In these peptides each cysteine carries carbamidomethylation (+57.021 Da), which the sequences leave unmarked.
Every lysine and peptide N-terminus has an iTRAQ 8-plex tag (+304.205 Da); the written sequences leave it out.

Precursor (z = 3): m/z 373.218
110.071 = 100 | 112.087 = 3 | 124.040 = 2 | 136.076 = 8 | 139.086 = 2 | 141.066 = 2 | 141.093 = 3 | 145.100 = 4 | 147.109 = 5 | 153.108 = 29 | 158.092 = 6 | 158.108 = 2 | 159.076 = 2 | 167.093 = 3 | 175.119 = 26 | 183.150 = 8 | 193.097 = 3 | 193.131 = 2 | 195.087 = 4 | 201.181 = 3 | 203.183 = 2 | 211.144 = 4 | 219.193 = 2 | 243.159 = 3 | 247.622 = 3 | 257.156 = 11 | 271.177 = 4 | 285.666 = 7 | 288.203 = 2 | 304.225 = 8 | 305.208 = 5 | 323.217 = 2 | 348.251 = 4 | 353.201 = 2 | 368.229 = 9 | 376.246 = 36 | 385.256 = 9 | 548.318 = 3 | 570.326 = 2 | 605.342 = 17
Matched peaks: 175.12 y1 | 288.20 y2 | 385.26 y3 | 193.13 y3²⁺ | 548.32 y4 | 605.34 y5 | 376.25 b1 | 257.16 b2²⁺ | 570.33 b3 | 285.67 b3²⁺ | 158.09 y1-NH3 | 271.18 y2-NH3 | 368.23 y3-NH3 | 348.25 a1 | 167.09 int(HG-CO) | 183.15 int(PL-CO) | 195.09 int(HG) | 211.14 int(PL) | 110.07 immonium H | 112.09 immonium R-NH3 | 136.08 immonium Y
Candidates, best first:
- AHGYPLR | 99%
Calculated monoisotopic mass: 1116.6347 Da
Intensity explained: 77%
Backbone bonds with an ion: 6 of 6
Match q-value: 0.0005
Precursor neutral mass: 1116.632 Da
Order taken from the database: none

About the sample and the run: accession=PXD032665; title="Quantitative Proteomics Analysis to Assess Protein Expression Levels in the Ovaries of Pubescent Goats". Source species: Capra hircus. The sample: strain: Anhui white goat; material: ovary; itraq mix: prepubertal and pubertal ovaries. The enzyme used for digestion was trypsin. Run on Q Exactive HF.